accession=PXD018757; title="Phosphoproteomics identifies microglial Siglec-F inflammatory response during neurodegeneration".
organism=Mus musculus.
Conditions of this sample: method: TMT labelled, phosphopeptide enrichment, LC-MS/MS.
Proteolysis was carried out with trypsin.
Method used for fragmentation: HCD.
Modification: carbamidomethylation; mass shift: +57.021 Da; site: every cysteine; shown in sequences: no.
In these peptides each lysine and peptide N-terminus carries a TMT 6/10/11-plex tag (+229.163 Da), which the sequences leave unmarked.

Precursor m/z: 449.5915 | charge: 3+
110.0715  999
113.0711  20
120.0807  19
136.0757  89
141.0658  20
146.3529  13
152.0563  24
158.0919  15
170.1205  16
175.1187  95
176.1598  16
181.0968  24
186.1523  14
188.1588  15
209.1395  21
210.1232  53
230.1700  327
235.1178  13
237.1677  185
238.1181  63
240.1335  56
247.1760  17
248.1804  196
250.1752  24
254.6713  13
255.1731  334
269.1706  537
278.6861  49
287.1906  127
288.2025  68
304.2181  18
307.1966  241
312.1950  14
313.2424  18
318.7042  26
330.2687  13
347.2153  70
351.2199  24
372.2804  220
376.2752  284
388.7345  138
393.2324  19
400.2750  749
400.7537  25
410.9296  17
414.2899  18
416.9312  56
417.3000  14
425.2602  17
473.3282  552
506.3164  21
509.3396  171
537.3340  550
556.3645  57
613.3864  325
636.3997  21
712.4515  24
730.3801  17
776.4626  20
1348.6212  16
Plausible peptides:
#1 GLHVGT(+79.97)PK (confidence 99%)
Mods: phosphorylation on T6
Calculated mass: 1345.7525 Da
Precursor error: +0.1 ppm
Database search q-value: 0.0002
From protein: AP-3 complex subunit beta-2 (Ap3b2, Q9JME5)
Residues: 905-912
Precursor neutral mass: 1345.753 Da
Explained peaks:
110.0715  999 = immonium H
113.0711  20 = ?
120.0807  19 = ?
136.0757  89 = ?
141.0658  20 = ?
146.3529  13 = ?
152.0563  24 = ?
158.0919  15 = ?
170.1205  16 = ?
175.1187  95 = ?
176.1598  16 = ?
181.0968  24 = ?
186.1523  14 = ?
188.1588  15 = ?
209.1395  21 = ?
210.1232  53 = ?
230.1700  327 = cleaved tag
235.1178  13 = ?
237.1677  185 = y2²⁺
238.1181  63 = ?
240.1335  56 = ?
247.1760  17 = ?
248.1804  196 = ?
250.1752  24 = ?
254.6713  13 = ?
255.1731  334 = ?
269.1706  537 = b3²⁺
278.6861  49 = y3-H3PO4²⁺
287.1906  127 = b1
288.2025  68 = ?
304.2181  18 = ?
307.1966  241 = y4-H3PO4²⁺
312.1950  14 = ?
313.2424  18 = ?
318.7042  26 = b4²⁺
330.2687  13 = ?
347.2153  70 = b5²⁺
351.2199  24 = ?
372.2804  220 = a2
376.2752  284 = y1
388.7345  138 = b6-H3PO4²⁺
393.2324  19 = ?
400.2750  749 = b2
400.7537  25 = ?
410.9296  17 = ?
414.2899  18 = ?
416.9312  56 = p-H3PO4³⁺
417.3000  14 = ?
425.2602  17 = y6-H3PO4²⁺
473.3282  552 = y2
506.3164  21 = ?
509.3396  171 = a3
537.3340  550 = b3
556.3645  57 = y3-H3PO4
613.3864  325 = y4-H3PO4
636.3997  21 = b4
712.4515  24 = y5-H3PO4
730.3801  17 = ?
776.4626  20 = b6-H3PO4
1348.6212  16 = ?